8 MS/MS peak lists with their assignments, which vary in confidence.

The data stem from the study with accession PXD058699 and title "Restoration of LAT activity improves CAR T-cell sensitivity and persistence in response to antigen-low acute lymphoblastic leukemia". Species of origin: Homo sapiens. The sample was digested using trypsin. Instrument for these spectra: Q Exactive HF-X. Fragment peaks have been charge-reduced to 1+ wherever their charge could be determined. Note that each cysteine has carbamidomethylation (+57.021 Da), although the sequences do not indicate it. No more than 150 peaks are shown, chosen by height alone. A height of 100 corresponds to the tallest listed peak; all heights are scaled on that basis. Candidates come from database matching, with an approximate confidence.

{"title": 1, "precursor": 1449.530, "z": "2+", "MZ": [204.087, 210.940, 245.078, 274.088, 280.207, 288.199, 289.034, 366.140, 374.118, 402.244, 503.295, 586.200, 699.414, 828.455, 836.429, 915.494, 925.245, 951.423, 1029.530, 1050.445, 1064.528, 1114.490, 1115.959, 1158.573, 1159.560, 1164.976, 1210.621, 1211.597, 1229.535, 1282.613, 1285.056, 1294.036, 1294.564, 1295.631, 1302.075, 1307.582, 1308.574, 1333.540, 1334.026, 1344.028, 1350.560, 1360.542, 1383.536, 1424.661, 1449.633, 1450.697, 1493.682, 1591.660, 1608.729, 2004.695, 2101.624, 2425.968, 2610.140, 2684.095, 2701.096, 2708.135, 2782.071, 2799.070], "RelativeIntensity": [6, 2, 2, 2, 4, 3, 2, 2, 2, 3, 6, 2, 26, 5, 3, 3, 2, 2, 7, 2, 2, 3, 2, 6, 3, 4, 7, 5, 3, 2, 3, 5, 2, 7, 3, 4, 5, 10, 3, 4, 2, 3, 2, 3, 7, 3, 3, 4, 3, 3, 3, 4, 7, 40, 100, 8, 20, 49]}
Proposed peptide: DEET(ph)EESEYDS(ph)EHENSEPVTNIR
Confidence: toss-up, 60%
Alternatives: DEETEES(ph)EYDS(ph)EHENSEPVTNIR, long shot, 35%
The peaks do not settle the modification site.
Peak labels (best match): 245.078: b(2), 288.199: y(2), 374.118: b(3), 402.244: y(3), 503.295: y(4), 586.200: b(5)-H3PO4, 699.414: y(6), 828.455: y(7), 915.494: y(8), 1029.530: y(9), 1158.573: y(10), 1295.631: y(11), 1424.661: y(12), 1493.682: y(13)-H3PO4, 1591.660: y(13), 1608.729: y(14)-H3PO4, 2101.624: b(17)-H3PO4

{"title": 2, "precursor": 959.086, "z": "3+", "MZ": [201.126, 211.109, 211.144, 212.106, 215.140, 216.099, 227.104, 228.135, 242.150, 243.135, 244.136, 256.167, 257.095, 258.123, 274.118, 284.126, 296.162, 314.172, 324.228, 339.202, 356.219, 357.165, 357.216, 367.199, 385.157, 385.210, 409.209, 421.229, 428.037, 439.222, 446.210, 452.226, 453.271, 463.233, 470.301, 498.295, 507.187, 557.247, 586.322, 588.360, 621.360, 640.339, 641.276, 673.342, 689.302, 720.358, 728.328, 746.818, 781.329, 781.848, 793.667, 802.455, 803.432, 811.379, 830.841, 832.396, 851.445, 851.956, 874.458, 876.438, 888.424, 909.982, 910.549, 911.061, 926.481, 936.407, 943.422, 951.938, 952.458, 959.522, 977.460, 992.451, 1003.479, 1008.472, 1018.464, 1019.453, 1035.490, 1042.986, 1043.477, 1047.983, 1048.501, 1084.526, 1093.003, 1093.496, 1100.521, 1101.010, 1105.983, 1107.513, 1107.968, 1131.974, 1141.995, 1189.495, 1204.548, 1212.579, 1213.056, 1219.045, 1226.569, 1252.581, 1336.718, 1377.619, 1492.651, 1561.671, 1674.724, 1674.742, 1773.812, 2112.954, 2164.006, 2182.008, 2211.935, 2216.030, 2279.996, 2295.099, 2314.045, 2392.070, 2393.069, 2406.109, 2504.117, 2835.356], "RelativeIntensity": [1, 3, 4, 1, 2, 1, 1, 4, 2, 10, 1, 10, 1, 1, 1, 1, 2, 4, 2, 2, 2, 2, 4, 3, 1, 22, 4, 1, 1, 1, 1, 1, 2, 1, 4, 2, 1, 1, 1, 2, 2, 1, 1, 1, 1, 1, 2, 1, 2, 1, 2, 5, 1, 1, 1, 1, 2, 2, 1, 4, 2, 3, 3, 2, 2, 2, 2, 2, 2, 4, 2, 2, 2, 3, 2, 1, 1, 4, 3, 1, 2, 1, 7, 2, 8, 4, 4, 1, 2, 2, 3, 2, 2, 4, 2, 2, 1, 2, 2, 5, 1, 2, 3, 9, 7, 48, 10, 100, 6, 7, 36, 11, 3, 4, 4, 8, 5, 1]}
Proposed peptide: AAIELPS(ph)LEVLS(ph)DQEEDREQCGVK
Confidence: very likely, 90%
Peak labels: 256.167: b(3), 296.162: internal AIE-H2O, 314.172: internal AIE, 356.219: internal IEL, 357.216: a(4), 367.199: b(4)-H2O, 385.210: b(4), 446.210: y(4)-NH3, 453.271: internal IELP, 463.233: y(4), 470.301: a(5), 498.295: b(5), 507.187: internal ELPS(ph), 689.302: y(11)(2+), 746.818: y(12)(2+), 781.329: y(13)-H3PO4(2+), 876.438: y(7), 936.407: y(15)(2+), 951.938: y(16)-H3PO4(2+), 1008.472: y(17)-H3PO4(2+), 1131.974: y(18)-H2O(2+), 1189.495: y(19)(2+), 1377.619: y(11), 1492.651: y(12), 1561.671: y(13)-H3PO4, 1674.742: y(14)-H3PO4, 1773.812: y(15)-H3PO4, 2279.996: y(19)-H3PO4

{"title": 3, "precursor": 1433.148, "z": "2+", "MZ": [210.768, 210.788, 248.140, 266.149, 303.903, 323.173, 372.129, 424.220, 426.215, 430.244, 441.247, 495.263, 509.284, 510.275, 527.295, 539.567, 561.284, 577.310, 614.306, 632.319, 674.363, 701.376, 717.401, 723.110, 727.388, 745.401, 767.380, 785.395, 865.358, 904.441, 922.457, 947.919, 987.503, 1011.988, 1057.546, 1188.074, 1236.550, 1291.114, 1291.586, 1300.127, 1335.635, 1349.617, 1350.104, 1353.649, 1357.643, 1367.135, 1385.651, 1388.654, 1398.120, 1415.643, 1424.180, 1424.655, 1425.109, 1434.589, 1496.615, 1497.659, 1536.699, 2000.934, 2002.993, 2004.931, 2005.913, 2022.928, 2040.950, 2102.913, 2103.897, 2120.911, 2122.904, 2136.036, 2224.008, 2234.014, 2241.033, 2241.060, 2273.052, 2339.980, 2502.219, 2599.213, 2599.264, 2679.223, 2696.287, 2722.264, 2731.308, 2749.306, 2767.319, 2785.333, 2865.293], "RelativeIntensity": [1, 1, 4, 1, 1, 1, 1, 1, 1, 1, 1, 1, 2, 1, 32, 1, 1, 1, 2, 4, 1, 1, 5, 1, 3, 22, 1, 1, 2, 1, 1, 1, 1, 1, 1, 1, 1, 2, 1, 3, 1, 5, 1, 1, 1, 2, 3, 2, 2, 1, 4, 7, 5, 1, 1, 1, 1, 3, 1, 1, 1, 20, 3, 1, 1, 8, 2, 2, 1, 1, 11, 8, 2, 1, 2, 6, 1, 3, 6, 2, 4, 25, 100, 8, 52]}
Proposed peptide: APPQTHLPSGASSGTGS(ph)ASATHGGGSPPGTR
Confidence: long shot, 20%
Alternatives: APPQTHLPSGASSGTGSASATHGGGS(ph)PPGTR, long shot, 15%; APPQTHLPSGAS(ph)SGTGSASATHGGGSPPGTR, long shot, 10%; APPQTHLPSGASS(ph)GTGSASATHGGGSPPGTR, long shot, 10%
The peaks do not settle the modification site.
Peak labels (best match): 248.140: b(3)-H2O, 266.149: b(3), 323.173: internal PPQ, 424.220: internal PPQT, 430.244: y(4), 495.263: b(5), 509.284: y(5)-H2O, 510.275: y(5)-NH3, 527.295: y(5), 561.284: internal PPQTH, 577.310: internal PQTHL, 614.306: b(6)-H2O, 632.319: b(6), 674.363: internal PPQTHL, 727.388: b(7)-H2O, 745.401: b(7), 767.380: y(9)-H2O, 785.395: y(9), 904.441: y(10)-H2O, 922.457: y(10), 1011.988: y(24)-H3PO4(2+), 1057.546: b(11), 1236.550: y(27)(2+), 1291.586: y(28)-H2O(2+), 1300.127: y(29)-H3PO4(2+), 1388.654: y(30)-H2O(2+), 1424.655: parent-NH3(2+), 1536.699: y(18)-H3PO4, 2022.928: y(24)-H3PO4, 2102.913: y(24)-H2O, 2120.911: y(24), 2136.036: y(25)-H3PO4, 2234.014: y(25), 2241.033: b(26)-H3PO4, 2273.052: y(26)-H3PO4, 2502.219: y(28)-H3PO4, 2599.213: y(29)-H3PO4, 2679.223: y(29)-H2O, 2696.287: y(30)-H3PO4, 2865.293: parent

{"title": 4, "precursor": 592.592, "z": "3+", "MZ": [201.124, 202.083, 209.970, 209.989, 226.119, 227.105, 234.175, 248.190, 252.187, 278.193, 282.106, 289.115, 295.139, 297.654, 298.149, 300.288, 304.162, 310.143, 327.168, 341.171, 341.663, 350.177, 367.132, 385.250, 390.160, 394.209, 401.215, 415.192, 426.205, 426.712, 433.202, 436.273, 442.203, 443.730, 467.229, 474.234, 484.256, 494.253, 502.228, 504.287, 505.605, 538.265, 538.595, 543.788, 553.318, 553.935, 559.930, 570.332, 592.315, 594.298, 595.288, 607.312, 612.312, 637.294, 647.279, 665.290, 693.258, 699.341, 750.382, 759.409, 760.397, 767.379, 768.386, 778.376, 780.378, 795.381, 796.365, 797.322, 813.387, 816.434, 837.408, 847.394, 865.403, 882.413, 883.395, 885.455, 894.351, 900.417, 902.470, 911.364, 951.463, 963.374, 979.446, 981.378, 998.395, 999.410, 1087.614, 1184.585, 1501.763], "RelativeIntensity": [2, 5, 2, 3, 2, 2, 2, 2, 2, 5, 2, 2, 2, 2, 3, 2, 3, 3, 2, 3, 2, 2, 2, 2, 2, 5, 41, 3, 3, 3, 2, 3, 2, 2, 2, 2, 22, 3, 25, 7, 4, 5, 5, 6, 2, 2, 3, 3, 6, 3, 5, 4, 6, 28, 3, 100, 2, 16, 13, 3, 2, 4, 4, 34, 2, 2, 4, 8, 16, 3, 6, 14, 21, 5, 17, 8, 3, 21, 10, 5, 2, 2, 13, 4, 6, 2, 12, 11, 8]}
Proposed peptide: REESYLSNSQT(ph)PER
Confidence: near certain, 99%
Peak labels: 201.124: internal LS, 202.083: internal SN, 227.105: internal PE, 289.115: internal SNS, 304.162: y(2), 350.177: y(6)-H3PO4(2+), 390.160: y(6)-H2O(2+), 401.215: y(3), 415.192: b(3), 433.202: b(7)(2+), 474.234: a(4), 484.256: y(4)-H3PO4, 502.228: b(4), 559.930: parent-H3PO4(3+), 612.312: y(5)-H3PO4, 637.294: a(5), 647.279: b(5)-H2O, 665.290: b(5), 693.258: y(5)-NH3, 699.341: y(6)-H3PO4, 750.382: a(6), 778.376: b(6), 797.322: y(6), 813.387: y(7)-H3PO4, 837.408: a(7), 847.394: b(7)-H2O, 865.403: b(7), 894.351: y(7)-NH3, 900.417: y(8)-H3PO4, 911.364: y(7), 979.446: b(8), 981.378: y(8)-NH3, 998.395: y(8)

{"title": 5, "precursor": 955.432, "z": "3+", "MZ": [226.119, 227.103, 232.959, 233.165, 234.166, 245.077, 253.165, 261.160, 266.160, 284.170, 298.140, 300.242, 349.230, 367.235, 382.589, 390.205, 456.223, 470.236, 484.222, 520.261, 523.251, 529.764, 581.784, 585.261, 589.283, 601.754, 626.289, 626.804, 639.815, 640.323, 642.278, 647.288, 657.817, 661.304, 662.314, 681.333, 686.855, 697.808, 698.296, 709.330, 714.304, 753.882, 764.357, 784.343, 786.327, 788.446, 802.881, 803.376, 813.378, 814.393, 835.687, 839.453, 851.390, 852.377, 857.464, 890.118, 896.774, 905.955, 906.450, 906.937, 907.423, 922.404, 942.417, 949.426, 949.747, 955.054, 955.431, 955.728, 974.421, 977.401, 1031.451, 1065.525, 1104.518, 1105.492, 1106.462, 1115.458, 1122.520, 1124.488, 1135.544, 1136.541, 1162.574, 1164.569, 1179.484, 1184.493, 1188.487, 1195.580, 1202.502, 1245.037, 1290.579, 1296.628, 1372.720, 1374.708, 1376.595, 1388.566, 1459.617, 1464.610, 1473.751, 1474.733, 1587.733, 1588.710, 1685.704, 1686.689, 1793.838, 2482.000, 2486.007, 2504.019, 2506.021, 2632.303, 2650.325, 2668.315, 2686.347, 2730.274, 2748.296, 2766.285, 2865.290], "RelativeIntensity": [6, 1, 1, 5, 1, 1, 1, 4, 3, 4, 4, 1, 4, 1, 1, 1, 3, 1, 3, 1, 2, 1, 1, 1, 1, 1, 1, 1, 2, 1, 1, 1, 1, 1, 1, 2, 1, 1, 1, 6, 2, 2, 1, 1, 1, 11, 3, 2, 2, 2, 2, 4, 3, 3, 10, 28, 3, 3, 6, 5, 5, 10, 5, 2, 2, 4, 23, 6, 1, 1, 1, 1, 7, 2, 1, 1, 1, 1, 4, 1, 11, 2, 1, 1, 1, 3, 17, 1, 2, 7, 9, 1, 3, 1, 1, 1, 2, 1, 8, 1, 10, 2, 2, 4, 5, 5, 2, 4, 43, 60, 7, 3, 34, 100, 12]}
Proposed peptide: LREQGTES(ph)RSS(ph)TPLPTISSSAENTR
Confidence: long shot, 15%
Alternatives: LREQGTES(ph)RS(ph)STPLPTISSSAENTR, long shot, 15%; LREQGTESRS(ph)S(ph)TPLPTISSSAENTR, long shot, 15%; LREQGTES(ph)RSST(ph)PLPTISSSAENTR, long shot, 10%
The peaks do not settle the modification site.
Peak labels (best match): 253.165: b(2)-NH3, 390.205: y(3), 520.261: b(9)-H3PO4(2+), 581.784: y(11)(2+), 647.288: b(11)-H3PO4(2+), 686.855: y(13)(2+), 697.808: b(12)-H3PO4(2+), 764.357: y(7), 786.327: b(13)-H2O(2+), 802.881: b(14)-H3PO4(2+), 803.376: b(14)-H3PO4(2+) 13C, 814.393: b(7), 851.390: y(8), 942.417: b(16)-NH3(2+), 949.426: parent-H2O(3+), 949.747: parent-NH3(3+), 955.431: parent(3+), 1065.525: y(10), 1162.574: y(11), 1372.720: y(13), 1473.751: y(14), 1685.704: b(14)-NH3

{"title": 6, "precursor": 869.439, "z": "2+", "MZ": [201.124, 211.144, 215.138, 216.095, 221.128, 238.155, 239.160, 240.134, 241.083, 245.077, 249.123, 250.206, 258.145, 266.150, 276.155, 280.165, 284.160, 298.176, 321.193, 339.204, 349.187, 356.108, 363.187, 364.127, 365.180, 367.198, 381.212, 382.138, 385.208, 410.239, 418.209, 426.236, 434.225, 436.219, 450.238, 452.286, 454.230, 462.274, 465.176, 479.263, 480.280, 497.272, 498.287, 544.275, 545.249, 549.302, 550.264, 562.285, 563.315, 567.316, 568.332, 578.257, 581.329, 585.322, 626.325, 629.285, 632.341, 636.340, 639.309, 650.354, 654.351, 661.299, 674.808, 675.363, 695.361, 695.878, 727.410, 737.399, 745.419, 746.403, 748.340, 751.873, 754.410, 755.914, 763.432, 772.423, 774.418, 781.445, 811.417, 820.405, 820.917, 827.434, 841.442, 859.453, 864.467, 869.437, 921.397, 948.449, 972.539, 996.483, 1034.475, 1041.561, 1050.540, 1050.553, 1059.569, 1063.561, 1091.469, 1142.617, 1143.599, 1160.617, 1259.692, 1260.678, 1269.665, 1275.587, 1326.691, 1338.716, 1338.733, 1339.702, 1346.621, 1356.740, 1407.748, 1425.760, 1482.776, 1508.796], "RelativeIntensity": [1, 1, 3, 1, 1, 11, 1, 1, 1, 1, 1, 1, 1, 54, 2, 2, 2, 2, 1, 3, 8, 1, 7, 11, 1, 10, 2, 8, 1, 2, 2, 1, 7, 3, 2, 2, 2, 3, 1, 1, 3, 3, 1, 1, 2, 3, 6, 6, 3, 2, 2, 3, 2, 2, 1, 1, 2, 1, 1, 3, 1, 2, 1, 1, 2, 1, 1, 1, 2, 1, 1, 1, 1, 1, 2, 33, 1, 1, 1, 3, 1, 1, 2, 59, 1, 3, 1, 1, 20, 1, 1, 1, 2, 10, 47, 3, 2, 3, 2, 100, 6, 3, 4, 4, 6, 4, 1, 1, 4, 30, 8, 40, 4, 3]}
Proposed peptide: LTS(ph)PVTSISPIQASEK
Confidence: near certain, 98%
Peak labels: 201.124: internal VT, 211.144: internal PI, 215.138: b(2), 258.145: y(2)-H2O, 276.155: y(2), 280.165: internal PVT-H2O, 284.160: b(3)-H3PO4, 298.176: internal PVT, 339.204: internal PIQ, 363.187: y(3), 364.127: b(3)-H2O, 381.212: b(4)-H3PO4, 382.138: b(3), 385.208: internal PVTS, 410.239: internal PIQA, 426.236: internal SPIQ, 434.225: y(4), 465.176: internal TS(ph)PV, 480.280: b(5)-H3PO4, 497.272: internal PIQAS, 544.275: y(5)-H2O, 550.264: a(5), 562.285: y(5), 578.257: b(5), 581.329: b(6)-H3PO4, 585.322: internal PVTSIS, 661.299: b(6)-H2O, 675.363: y(6), 754.410: y(7)-H2O, 772.423: y(7), 781.445: b(8)-H3PO4, 841.442: y(8)-H2O, 859.453: y(8), 869.437: parent(2+), 948.449: b(9)-H2O, 972.539: y(9), 1041.561: y(10)-H2O, 1059.569: y(10), 1142.617: y(11)-H2O, 1143.599: y(11)-NH3, 1160.617: y(11), 1259.692: y(12), 1338.733: y(13)-H2O, 1339.702: y(13)-NH3, 1356.740: y(13), 1425.760: y(14)-H3PO4

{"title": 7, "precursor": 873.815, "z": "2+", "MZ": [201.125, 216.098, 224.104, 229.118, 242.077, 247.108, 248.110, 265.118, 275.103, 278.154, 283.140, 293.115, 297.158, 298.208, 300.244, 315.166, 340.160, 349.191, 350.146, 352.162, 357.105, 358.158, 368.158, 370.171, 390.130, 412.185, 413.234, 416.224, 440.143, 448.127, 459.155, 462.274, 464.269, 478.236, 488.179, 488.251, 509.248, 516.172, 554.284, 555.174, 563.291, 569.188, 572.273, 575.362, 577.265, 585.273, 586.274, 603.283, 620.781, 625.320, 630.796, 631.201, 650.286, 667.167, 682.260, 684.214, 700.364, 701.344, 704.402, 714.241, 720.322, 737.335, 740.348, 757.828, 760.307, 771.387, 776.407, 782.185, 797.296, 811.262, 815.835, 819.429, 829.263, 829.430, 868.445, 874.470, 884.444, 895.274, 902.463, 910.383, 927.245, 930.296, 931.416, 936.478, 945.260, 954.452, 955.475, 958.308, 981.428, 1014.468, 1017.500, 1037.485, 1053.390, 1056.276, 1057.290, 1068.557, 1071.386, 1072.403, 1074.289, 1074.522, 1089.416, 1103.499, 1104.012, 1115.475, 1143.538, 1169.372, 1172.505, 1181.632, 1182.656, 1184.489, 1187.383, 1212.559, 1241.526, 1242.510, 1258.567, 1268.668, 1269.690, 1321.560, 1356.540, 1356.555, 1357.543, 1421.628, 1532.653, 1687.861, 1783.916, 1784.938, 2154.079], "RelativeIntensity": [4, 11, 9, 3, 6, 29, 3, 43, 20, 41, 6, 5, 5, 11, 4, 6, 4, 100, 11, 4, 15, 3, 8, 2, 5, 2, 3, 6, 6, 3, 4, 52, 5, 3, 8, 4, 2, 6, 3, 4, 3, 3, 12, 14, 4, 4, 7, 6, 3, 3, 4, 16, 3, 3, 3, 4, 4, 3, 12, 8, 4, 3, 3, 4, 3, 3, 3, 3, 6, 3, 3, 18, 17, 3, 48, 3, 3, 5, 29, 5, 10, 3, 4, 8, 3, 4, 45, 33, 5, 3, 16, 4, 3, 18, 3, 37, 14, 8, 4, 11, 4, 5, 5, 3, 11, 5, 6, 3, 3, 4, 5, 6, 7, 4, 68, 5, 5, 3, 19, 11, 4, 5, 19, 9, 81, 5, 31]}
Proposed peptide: EYDS(ph)GDT(ph)DEIIAMK
Confidence: near certain, 99%
Peak labels: 265.118: a(2), 275.103: b(2)-H2O, 278.154: y(2), 293.115: b(2), 349.191: y(3), 390.130: b(3)-H2O, 462.274: y(4), 509.248: y(9)-H3PO4(2+), 575.362: y(5), 704.402: y(6), 760.307: y(13)-H3PO4(2+), 819.429: y(7), 902.463: y(8)-H3PO4, 945.260: b(8)-H3PO4, 1017.500: y(9)-H3PO4, 1074.289: b(9)-H3PO4, 1074.522: y(10)-H3PO4, 1115.475: y(9), 1187.383: b(10)-H3PO4, 1356.540: y(12)-H3PO4, 1357.543: y(12)-H3PO4 13C

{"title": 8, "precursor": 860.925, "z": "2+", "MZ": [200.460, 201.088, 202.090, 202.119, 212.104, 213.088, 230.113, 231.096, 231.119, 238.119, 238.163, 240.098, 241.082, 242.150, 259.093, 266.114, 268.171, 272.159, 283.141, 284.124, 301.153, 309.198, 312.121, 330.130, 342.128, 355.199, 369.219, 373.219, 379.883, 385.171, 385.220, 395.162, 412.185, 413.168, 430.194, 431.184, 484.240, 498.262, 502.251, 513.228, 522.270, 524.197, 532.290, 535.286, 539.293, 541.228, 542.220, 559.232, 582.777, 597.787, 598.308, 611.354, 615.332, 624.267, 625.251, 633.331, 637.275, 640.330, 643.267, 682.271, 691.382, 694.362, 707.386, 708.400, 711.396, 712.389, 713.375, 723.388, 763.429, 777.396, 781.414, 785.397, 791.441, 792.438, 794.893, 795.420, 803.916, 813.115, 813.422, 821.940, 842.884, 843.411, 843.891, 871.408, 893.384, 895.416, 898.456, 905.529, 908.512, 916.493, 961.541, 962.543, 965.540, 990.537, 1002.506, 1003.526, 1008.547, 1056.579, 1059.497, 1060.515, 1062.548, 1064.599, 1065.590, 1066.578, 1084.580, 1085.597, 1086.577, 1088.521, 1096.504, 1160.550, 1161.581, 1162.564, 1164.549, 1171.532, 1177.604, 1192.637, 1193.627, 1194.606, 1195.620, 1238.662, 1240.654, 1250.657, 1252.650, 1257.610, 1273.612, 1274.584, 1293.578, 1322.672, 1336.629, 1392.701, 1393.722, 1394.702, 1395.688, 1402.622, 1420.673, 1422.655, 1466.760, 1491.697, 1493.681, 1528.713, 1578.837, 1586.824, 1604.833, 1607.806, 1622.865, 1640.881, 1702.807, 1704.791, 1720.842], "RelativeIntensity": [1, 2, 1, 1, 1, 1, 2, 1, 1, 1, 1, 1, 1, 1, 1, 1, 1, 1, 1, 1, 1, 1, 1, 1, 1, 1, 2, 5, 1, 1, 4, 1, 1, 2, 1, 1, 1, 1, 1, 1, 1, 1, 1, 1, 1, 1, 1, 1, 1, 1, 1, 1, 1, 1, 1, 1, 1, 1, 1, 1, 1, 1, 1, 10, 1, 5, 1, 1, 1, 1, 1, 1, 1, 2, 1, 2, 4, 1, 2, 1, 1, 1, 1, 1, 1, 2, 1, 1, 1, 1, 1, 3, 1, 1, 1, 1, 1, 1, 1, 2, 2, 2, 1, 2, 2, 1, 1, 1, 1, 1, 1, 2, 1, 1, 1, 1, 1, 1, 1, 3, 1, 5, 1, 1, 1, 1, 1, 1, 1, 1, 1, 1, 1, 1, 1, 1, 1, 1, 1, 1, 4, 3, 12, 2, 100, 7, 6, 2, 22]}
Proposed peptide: RIDFTPVSPAPS(ph)PTR
Confidence: very likely, 90%
Peak labels: 373.219: y(3), 385.220: b(3), 498.262: b(9)-H2O(2+), 532.290: b(4), 539.293: y(5)-H3PO4, 615.332: b(5)-H2O, 633.331: b(5), 637.275: y(5), 707.386: y(7)-H3PO4, 712.389: b(6)-H2O, 713.375: b(6)-NH3, 916.493: b(8), 990.537: y(10)-H3PO4, 1056.579: a(10), 1066.578: b(10)-H2O, 1084.580: b(10), 1088.521: y(10), 1171.532: y(11)-H2O, 1238.662: y(12)-H3PO4, 1250.657: b(12)-H3PO4, 1336.629: y(12), 1466.760: y(14)-H3PO4, 1528.713: b(14)-H2O, 1720.842: parent